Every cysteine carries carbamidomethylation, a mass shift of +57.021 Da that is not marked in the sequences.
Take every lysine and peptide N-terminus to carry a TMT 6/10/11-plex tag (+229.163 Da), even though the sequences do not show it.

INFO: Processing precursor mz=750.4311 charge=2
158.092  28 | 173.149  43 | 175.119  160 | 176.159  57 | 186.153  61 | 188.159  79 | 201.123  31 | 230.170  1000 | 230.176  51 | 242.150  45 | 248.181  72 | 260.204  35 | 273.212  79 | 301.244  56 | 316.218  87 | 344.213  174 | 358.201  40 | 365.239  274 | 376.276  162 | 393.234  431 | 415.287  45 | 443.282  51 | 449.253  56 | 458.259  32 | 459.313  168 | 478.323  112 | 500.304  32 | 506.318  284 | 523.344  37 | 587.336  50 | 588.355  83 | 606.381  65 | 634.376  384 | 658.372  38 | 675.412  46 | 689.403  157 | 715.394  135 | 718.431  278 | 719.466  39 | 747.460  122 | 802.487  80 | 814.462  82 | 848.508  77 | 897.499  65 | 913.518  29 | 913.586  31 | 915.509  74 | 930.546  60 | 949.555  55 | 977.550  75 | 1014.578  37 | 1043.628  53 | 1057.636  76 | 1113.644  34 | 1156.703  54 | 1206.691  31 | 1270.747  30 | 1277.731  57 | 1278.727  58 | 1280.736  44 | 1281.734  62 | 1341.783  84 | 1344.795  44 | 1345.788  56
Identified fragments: {"whole tag": 230.170, "a1": 365.239, "y1": 376.276, "b1": 393.234, "y2-64": 459.313, "a2": 478.323, "b2": 506.318, "y3-64": 588.355, "a3": 606.381, "b3": 634.376, "y4-64": 689.403, "precursor-64^2": 718.431, "a4": 719.466, "b4": 747.460, "y5-64": 802.487, "b5": 848.508, "y6-64": 930.546, "a6": 949.555, "b6": 977.550, "y7-64": 1043.628}
Candidate: YIQLTEM(+15.99)K (0.99)
PTMs: oxidation on M7
Elemental formula: C62[13C]8H116N12[15N]2O19S
Theoretical neutral mass: 1498.8471 Da
Error: +0.4 ppm
Matched intensity: 61%
Bond coverage: 7 of 7
Source protein: Tetratricopeptide repeat domain 9 (Ttc9, D3ZS76)
Residues: 262-269
Taxon: Rattus norvegicus
Precursor neutral mass: 1498.848 Da
Another precursor seems to contribute: NVGSAGVTVVIVR (2+), giving y1 175.119, b2 443.282, b3 500.304, b4 587.336, b5 658.372, b6 715.394, b7 814.462, y9 913.586, b8 915.509, b9 1014.578, y11 1057.636, b10 1113.644, y12 1156.703

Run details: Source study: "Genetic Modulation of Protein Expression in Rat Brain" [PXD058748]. The sample material stems from Rattus norvegicus. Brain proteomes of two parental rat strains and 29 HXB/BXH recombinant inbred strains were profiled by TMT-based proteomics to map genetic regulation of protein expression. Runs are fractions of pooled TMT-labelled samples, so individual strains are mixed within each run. Sample conditions: material: whole brain. Digest: trypsin. Mass spectrometer: Orbitrap Fusion. Fragmentation method: HCD.